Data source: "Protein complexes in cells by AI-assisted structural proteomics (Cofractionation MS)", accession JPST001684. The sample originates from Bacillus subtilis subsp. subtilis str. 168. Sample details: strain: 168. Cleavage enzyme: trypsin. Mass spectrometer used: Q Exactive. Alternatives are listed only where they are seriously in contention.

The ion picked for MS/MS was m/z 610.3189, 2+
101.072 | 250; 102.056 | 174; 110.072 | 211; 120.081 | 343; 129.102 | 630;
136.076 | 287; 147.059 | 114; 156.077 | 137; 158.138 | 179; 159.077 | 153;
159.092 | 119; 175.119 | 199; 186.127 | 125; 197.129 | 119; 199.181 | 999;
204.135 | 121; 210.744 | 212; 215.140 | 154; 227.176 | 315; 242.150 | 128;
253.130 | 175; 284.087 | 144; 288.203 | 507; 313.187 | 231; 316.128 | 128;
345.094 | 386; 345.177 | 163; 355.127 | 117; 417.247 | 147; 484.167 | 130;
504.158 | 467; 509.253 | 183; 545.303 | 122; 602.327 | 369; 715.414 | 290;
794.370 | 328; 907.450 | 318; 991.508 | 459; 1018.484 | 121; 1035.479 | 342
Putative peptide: AIQISNTFTN[Ammonia-loss]K
Chance of being right: 35%
Not ruled out: AIQISN[Ammonia-loss]TFTNK, probability 5%
Localization is not certain.
Peaks accounted for (best match): 101.072 imm(Q) | 120.081 imm(F) | 129.102 y1-H2O | 313.187 b3 | 345.177 y3 | 509.253 y9-H2O++ | 794.370 y7 | 907.450 y8 | 1018.484 y9-NH3